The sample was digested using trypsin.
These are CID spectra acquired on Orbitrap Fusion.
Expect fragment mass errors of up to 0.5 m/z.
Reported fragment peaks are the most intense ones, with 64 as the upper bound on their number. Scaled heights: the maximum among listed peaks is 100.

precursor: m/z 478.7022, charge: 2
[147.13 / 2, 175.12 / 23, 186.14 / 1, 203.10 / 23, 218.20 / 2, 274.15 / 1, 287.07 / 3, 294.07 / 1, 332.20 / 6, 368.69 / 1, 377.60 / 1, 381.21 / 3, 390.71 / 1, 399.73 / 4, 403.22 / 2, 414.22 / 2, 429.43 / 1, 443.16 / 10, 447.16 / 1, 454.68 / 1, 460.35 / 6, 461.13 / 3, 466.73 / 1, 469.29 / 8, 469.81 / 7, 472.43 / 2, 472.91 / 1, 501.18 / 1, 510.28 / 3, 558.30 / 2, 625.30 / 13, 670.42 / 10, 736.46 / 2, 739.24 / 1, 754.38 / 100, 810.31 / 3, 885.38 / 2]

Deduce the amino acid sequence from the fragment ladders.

The uncharged mass of the precursor at m/z 478.7022 (2+) is 955.390 Da.

From the C-terminus, the y series, with water plus one proton (19.018) as its origin:
y1 147.13: +128.11 = K/Q
y2 218.20: +71.07 = A
y3 381.21: +163.01 = Y
y4 510.28: +129.07 = E
y5 625.30: +115.02 = D
y6 754.38: +129.08 = E
Delta (MH+ - last y): 202.02 = a gap that could be A + M, or D + S, or T + T

b series from the N-terminal end, starting value H+ (1.007):
b2 203.10: +202.09 = a gap that could be A + M, or D + S, or T + T
b3 332.20: +129.10 = E
b4 447.16: +114.96 = D
b6 739.24: +292.08 = a gap that could be E + Y
b7 810.31: +71.07 = A
The gap from the last b ion to the whole peptide (MH+, less water) is 128.08, which corresponds to K/Q

What the steps support is [202.09]EDEYA(K/Q); they leave the rest open.

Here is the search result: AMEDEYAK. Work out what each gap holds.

The gap of 202.09 is AM, calculated 202.078.
The whole peptide comes to 955.396 Da, against 955.390 measured.

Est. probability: 0.99
Assigned peaks: 754.38 (y6), 175.12 (a2), 203.10 (b2), 625.30 (y5), 443.16 (y7²⁺), 469.81 (prec-H2O²⁺), 332.20 (b3), 810.31 (b7), 381.21 (y3), 510.28 (y4), 736.46 (y6-H2O), 558.30 (b5-H2O), 218.20 (y2), 147.13 (y1), 447.16 (b4), 739.24 (b6)